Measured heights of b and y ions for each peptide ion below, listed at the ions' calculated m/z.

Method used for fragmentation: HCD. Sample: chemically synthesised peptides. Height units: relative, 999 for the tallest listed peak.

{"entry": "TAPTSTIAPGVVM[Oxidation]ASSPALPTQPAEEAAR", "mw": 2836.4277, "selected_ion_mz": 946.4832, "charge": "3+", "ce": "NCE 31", "peaks": [[173.092, 21, "b2+"], [175.119, 69, "y1+"], [246.156, 9, "y2+"], [270.145, 42, "b3+"], [317.193, 30, "y3+"], [323.661, 4, "y6++"], [371.193, 24, "b4+"], [372.188, 24, "y7++"], [436.217, 2, "y8++"], [446.236, 42, "y4+"], [458.225, 39, "b5+"], [535.267, 173, "y10++"], [559.272, 19, "b6+"], [575.278, 25, "y5+"], [591.809, 63, "y11++"], [627.328, 2, "y12++"], [646.315, 11, "y6+"], [672.356, 67, "b7+"], [675.854, 90, "y13++"], [719.370, 40, "y14++"], [743.368, 461, "y7+"], [840.446, 31, "b9+"], [871.427, 37, "y8+"], [897.468, 59, "b10+"], [970.991, 4, "y19++"], [972.474, 69, "y9+"], [996.536, 31, "b11+"], [1048.028, 77, "y21++"], [1069.527, 999, "y10+"], [1083.547, 18, "y22++"], [1095.604, 39, "b12+"], [1140.089, 2, "y23++"], [1182.611, 77, "y11+"], [1253.648, 38, "y12+"], [1284.652, 2, "y26++"], [1313.677, 4, "b14+"], [1350.701, 222, "y13+"], [1400.709, 1, "b15+"], [1437.733, 40, "y14+"], [1487.741, 13, "b16+"], [1524.765, 25, "y15+"], [1595.802, 14, "y16+"], [1655.831, 5, "b18+"], [1742.838, 5, "y17+"], [1768.915, 2, "b19+"]]}

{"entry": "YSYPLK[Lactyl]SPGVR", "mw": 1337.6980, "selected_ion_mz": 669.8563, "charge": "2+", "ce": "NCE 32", "peaks": [[175.119, 412, "y1+"], [251.103, 147, "b2+"], [331.209, 66, "y3+"], [358.208, 28, "y6++"], [412.713, 11, "b6++"], [414.751, 89, "y7++"], [428.262, 93, "y4+"], [463.277, 659, "y8++"], [515.294, 351, "y5+"], [544.809, 99, "y9++"], [715.410, 357, "y6+"], [828.494, 247, "y7+"], [925.547, 999, "y8+"], [1088.610, 78, "y9+"], [1175.642, 43, "y10+"]]}

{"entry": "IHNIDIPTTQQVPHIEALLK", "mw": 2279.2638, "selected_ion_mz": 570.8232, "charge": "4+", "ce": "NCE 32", "peaks": [[147.113, 265, "y1+"], [251.150, 541, "b2+"], [260.197, 166, "y2+"], [287.184, 10, "y5++"], [297.156, 108, "b5++"], [365.193, 230, "b3+"], [373.281, 21, "y3+"], [402.224, 18, "b7++"], [412.255, 72, "y7++"], [444.318, 30, "y4+"], [452.748, 20, "b8++"], [459.601, 4, "y12+++"], [460.782, 196, "y8++"], [478.277, 102, "b4+"], [510.316, 58, "y9++"], [525.635, 245, "y14+++"], [532.283, 9, "b14+++"], [573.361, 71, "y5+"], [574.345, 95, "y10++"], [593.304, 999, "b5+"], [631.330, 36, "b11++"], [674.365, 12, "b18+++"], [686.445, 82, "y6+"], [688.898, 214, "y12++"], [706.388, 484, "b6+"], [739.422, 138, "y13++"], [787.949, 137, "y14++"], [823.504, 70, "y7+"], [904.489, 21, "b8+"], [920.556, 639, "y8+"], [1005.536, 5, "b9+"], [1019.625, 97, "y9+"], [1147.683, 43, "y10+"], [1275.742, 12, "y11+"], [1376.790, 32, "y12+"], [1477.837, 3, "y13+"]]}

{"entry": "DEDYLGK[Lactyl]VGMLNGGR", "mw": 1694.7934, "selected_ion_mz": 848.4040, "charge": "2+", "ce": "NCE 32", "peaks": [[175.119, 241, "y1+"], [232.140, 35, "y2+"], [245.077, 237, "b2+"], [289.162, 96, "y3+"], [360.104, 999, "b3+"], [402.213, 17, "y8++"], [403.205, 132, "y4+"], [447.198, 38, "b7++"], [516.289, 99, "y5+"], [523.167, 174, "b4+"], [525.243, 4, "b9++"], [530.782, 10, "y10++"], [587.324, 31, "y11++"], [636.251, 65, "b5+"], [647.329, 142, "y6+"], [693.273, 30, "b6+"], [704.351, 787, "y7+"], [803.419, 588, "y8+"], [893.389, 66, "b7+"], [992.457, 32, "b8+"], [1003.535, 178, "y9+"], [1049.479, 13, "b9+"], [1060.557, 896, "y10+"], [1173.641, 210, "y11+"], [1336.704, 49, "y12+"]]}

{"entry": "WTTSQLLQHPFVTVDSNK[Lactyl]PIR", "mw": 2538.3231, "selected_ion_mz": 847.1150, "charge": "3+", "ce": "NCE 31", "peaks": [[175.119, 340, "y1+"], [288.134, 468, "b2+"], [288.203, 26, "y2+"], [293.190, 18, "y4++"], [350.211, 31, "y5++"], [385.256, 280, "y3+"], [389.182, 46, "b3+"], [393.727, 43, "y6++"], [451.241, 30, "y7++"], [476.214, 71, "b4+"], [500.775, 20, "y8++"], [585.372, 72, "y4+"], [596.809, 5, "b10++"], [604.273, 41, "b5+"], [670.343, 59, "b11++"], [674.367, 27, "y11++"], [699.415, 168, "y5+"], [717.357, 71, "b6+"], [719.878, 76, "b12++"], [722.893, 140, "y12++"], [786.447, 657, "y6+"], [791.423, 286, "y13++"], [877.449, 16, "b15++"], [901.474, 494, "y7+"], [911.994, 259, "y15++"], [968.536, 364, "y16++"], [1000.542, 360, "y8+"], [1032.565, 42, "y17++"], [1076.081, 329, "y18++"], [1095.558, 21, "b9+"], [1101.590, 583, "y9+"], [1126.605, 605, "y19++"], [1177.129, 161, "y20++"], [1200.658, 197, "y10+"], [1347.727, 114, "y11+"], [1438.748, 5, "b12+"], [1444.779, 999, "y12+"], [1581.838, 179, "y13+"], [1709.897, 55, "y14+"], [1822.981, 11, "y15+"]]}

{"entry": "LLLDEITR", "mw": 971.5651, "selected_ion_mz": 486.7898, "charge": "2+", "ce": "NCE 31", "peaks": [[175.119, 77, "y1+"], [227.175, 446, "b2+"], [276.167, 50, "y2+"], [340.259, 10, "b3+"], [373.706, 21, "y6++"], [389.251, 84, "y3+"], [430.248, 7, "y7++"], [455.286, 6, "b4+"], [518.293, 262, "y4+"], [584.329, 4, "b5+"], [633.320, 477, "y5+"], [697.413, 1, "b6+"], [746.404, 999, "y6+"], [859.488, 194, "y7+"]]}

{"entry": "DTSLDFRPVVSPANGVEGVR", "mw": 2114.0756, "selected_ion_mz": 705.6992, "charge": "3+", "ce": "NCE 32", "peaks": [[175.119, 707, "y1+"], [217.082, 646, "b2+"], [274.187, 19, "y2+"], [304.114, 213, "b3+"], [331.209, 570, "y3+"], [365.696, 52, "y7++"], [418.201, 74, "b7++"], [449.741, 999, "y9++"], [460.251, 377, "y4+"], [466.727, 40, "b8++"], [493.257, 372, "y10++"], [516.261, 92, "b9++"], [559.320, 269, "y5+"], [592.325, 79, "y12++"], [609.312, 81, "b11++"], [616.341, 402, "y6+"], [657.838, 84, "b12++"], [679.293, 103, "b6+"], [718.902, 166, "y14++"], [730.384, 788, "y7+"], [792.436, 674, "y15++"], [801.421, 569, "y8+"], [835.394, 268, "b7+"], [849.950, 577, "y16++"], [898.474, 973, "y9+"], [906.492, 631, "y17++"], [950.008, 857, "y18++"], [985.506, 518, "y10+"], [1031.516, 204, "b9+"], [1084.575, 88, "y11+"], [1130.584, 458, "b10+"], [1217.616, 559, "b11+"], [1280.696, 123, "y13+"], [1385.706, 80, "b13+"], [1556.770, 22, "b15+"]]}

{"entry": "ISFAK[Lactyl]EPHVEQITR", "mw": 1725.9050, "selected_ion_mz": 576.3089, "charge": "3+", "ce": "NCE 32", "peaks": [[175.119, 202, "y1+"], [201.123, 609, "b2+"], [276.167, 100, "y2+"], [348.192, 90, "b3+"], [374.697, 10, "b6++"], [389.251, 68, "y3+"], [419.229, 275, "b4+"], [423.224, 33, "b7++"], [441.743, 194, "y7++"], [490.270, 761, "y8++"], [517.309, 106, "y4+"], [554.791, 93, "y9++"], [619.345, 7, "b5+"], [646.352, 291, "y5+"], [654.849, 648, "y10++"], [690.367, 540, "y11++"], [726.380, 4, "b12++"], [745.420, 311, "y6+"], [763.902, 467, "y12++"], [807.418, 453, "y13++"], [882.479, 134, "y7+"], [979.532, 999, "y8+"], [982.499, 5, "b8+"], [1108.575, 229, "y9+"], [1308.691, 60, "y10+"], [1338.669, 20, "b11+"], [1379.728, 34, "y11+"]]}

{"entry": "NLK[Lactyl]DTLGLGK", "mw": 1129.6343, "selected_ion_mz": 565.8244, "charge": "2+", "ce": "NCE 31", "peaks": [[147.113, 320, "y1+"], [204.134, 770, "y2+"], [228.134, 399, "b2+"], [244.166, 85, "y5++"], [317.218, 169, "y3+"], [374.240, 400, "y4+"], [407.719, 3, "b7++"], [428.250, 200, "b3+"], [452.261, 232, "y8++"], [487.324, 122, "y5+"], [508.803, 127, "y9++"], [543.277, 63, "b4+"], [588.372, 334, "y6+"], [644.325, 47, "b5+"], [703.398, 950, "y7+"], [757.409, 86, "b6+"], [814.430, 23, "b7+"], [903.515, 999, "y8+"], [1016.599, 51, "y9+"]]}

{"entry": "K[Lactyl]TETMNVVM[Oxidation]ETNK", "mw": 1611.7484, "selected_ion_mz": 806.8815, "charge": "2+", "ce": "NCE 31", "peaks": [[147.113, 422, "y1+"], [261.156, 563, "y2+"], [302.171, 987, "b2+"], [362.203, 463, "y3+"], [431.214, 322, "b3+"], [488.244, 234, "b8++"], [491.246, 480, "y4+"], [532.261, 235, "b4+"], [638.281, 760, "y5+"], [656.300, 66, "y11++"], [663.302, 22, "b5+"], [737.350, 999, "y6+"], [836.418, 250, "y7+"], [876.413, 144, "b7+"], [950.461, 819, "y8+"], [975.482, 121, "b8+"], [1081.502, 236, "y9+"], [1182.549, 528, "y10+"], [1311.592, 529, "y11+"], [1352.607, 49, "b11+"], [1412.640, 350, "y12+"]]}

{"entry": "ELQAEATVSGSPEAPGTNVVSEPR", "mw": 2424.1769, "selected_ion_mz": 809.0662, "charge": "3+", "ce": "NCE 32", "peaks": [[175.119, 335, "y1+"], [272.172, 999, "y2+"], [371.193, 215, "b3+"], [401.214, 89, "y3+"], [442.230, 293, "b4+"], [488.246, 55, "y4+"], [528.278, 396, "y10++"], [571.272, 151, "b5+"], [587.315, 117, "y5+"], [642.309, 48, "b6+"], [676.844, 100, "y13++"], [686.383, 231, "y6+"], [743.357, 95, "b7+"], [800.426, 217, "y7+"], [842.425, 8, "b8+"], [901.474, 25, "y8+"], [929.457, 63, "b9+"], [958.495, 38, "y9+"], [1055.548, 546, "y10+"], [1126.585, 109, "y11+"], [1170.564, 7, "b12+"], [1255.628, 18, "y12+"], [1299.606, 29, "b13+"], [1352.680, 103, "y13+"], [1439.713, 6, "y14+"]]}

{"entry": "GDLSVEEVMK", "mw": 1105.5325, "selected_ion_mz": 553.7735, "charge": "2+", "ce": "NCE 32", "peaks": [[147.113, 324, "y1+"], [173.056, 195, "b2+"], [278.153, 247, "y2+"], [286.140, 160, "b3+"], [367.691, 21, "y6++"], [373.172, 99, "b4+"], [377.222, 166, "y3+"], [467.749, 11, "y8++"], [472.240, 19, "b5+"], [506.264, 130, "y4+"], [525.263, 4, "y9++"], [635.307, 501, "y5+"], [734.375, 672, "y6+"], [821.407, 999, "y7+"], [829.394, 4, "b8+"], [934.491, 97, "y8+"], [1049.518, 4, "y9+"]]}

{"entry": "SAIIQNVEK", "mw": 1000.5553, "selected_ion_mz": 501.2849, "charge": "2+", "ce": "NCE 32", "peaks": [[147.113, 505, "y1+"], [159.076, 698, "b2+"], [272.160, 433, "b3+"], [276.155, 199, "y2+"], [365.708, 50, "y6++"], [375.224, 264, "y3+"], [385.245, 8, "b4+"], [422.250, 21, "y7++"], [489.267, 446, "y4+"], [617.325, 747, "y5+"], [726.414, 6, "b7+"], [730.409, 999, "y6+"], [843.493, 328, "y7+"], [914.531, 57, "y8+"]]}